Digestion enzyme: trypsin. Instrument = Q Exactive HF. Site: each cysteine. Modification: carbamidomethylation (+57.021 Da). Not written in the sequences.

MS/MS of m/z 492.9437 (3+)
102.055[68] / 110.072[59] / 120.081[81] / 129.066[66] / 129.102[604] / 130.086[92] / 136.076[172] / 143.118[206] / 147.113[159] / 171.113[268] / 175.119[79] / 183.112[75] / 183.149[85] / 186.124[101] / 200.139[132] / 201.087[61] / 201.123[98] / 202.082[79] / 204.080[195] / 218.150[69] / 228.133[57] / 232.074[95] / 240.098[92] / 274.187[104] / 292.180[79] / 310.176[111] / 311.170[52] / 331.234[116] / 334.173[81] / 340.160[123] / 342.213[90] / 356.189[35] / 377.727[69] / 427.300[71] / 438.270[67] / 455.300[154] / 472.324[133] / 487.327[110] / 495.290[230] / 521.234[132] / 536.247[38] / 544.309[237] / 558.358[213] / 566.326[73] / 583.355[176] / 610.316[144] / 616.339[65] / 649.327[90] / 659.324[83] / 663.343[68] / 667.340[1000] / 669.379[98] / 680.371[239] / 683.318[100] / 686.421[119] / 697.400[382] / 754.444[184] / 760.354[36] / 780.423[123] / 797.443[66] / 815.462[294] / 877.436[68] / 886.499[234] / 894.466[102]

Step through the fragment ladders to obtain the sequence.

Neutral mass 1475.809 Da (precursor m/z 492.9437, 3+).

y ladder, starting at 19.018 for water plus a proton, read from the C-terminus:
y1 147.113: +128.095 = K
y2 310.176: +163.063 = Y
y3 438.270: +128.094 = K
y4 495.290: +57.020 = G
y5 610.316: +115.026 = D
y6 667.340: +57.024 = G
y7 780.423: +113.083 = L/I
y8 894.466: +114.043 = N
What is left from the last y ion to MH+: 582.35 = residues not identified by this step

b-ion ladder, read starting at the N-terminus, from a single proton (1.007):
b? 342.213: +341.206 = residues not identified by this step
b? 455.300: +113.087 = L/I
b? 583.355: +128.055 = Q
b? 697.400: +114.045 = N

What the steps support is [gap 341.206]LQNLGDGKYK; they leave the rest open. Each L may be isoleucine.

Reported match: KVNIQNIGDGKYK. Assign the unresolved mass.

KVN accounts for the 341.206 gap (calc. 341.206).
Its calculated mass is 1475.810 Da, and the precursor gives 1475.809.

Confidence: 99%
Peak annotations: {"667.340": "y6", "129.102": "y1-H2O", "697.400": "b6", "171.113": "internal-IG", "680.371": "b6-NH3", "495.290": "y4", "143.118": "internal-IG-CO", "583.355": "b5", "136.076": "immonium Y", "147.113": "y1", "455.300": "b4", "610.316": "y5", "200.139": "internal-NI-CO", "780.423": "y7", "310.176": "y2", "894.466": "y8", "186.124": "internal-GK", "130.086": "y1-NH3", "649.327": "y6-H2O", "342.213": "b3", "334.173": "y6^2+", "292.180": "b5^2+", "566.326": "b5-NH3", "427.300": "a4", "877.436": "y8-NH3", "438.270": "y3", "228.133": "internal-NI", "356.189": "internal-NIQ"}